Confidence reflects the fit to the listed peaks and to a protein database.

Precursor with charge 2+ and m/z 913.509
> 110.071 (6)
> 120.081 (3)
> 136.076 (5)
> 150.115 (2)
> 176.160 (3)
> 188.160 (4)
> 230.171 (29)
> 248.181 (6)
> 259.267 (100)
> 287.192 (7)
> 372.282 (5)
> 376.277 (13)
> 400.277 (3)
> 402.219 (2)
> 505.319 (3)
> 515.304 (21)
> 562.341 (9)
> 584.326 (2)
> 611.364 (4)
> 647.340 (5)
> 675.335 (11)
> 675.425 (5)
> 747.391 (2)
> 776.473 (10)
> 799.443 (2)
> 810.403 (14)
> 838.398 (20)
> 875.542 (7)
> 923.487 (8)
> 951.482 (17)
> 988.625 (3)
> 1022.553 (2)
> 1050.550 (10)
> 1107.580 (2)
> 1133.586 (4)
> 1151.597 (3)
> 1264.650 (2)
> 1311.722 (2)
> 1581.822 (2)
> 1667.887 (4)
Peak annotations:
376.277  y1 +K(+229.16)
505.319  y2 +E
562.341  y3 +G
675.425  y4 +L
776.473  y5 +T
875.542  y6 +V
988.625  y7 +I
1311.722  y9 +C(+57.02)Y
287.192  b1 +(+229.16)-G
400.277  b2 +I
515.304  b3 +D
675.335  b4 +C(+57.02)
838.398  b5 +Y
951.482  b6 +I
1050.550  b7 +V
1151.597  b8 +T
1133.586  b8-H2O
372.282  a2
647.340  a4
810.403  a5
923.487  a6
1022.553  a7
136.076  imm. Y
230.171  intact tag
Leading candidate: (+229.16)-GIDC(+57.02)YIVTLGEK(+229.16)
Match confidence: 99%
Other candidates: n/a
Elemental formula: C76[13C]8H138N16[15N]2O24S; Monoisotopic mass: 1825.0061 Da; Intensity explained: 60%; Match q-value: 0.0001; Protein match: Histidine--tRNA ligase (hisS, O32039); Organism: Bacillus subtilis

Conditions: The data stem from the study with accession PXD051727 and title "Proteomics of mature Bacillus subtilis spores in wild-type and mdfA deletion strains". This sample is of Bacillus subtilis PY79 origin. The sample: strain: PY79; material: mature spores; extract: high pH reversed-phase peptide fraction; fraction: 5. The proteins had been digested by trypsin. Instrument: Orbitrap Fusion.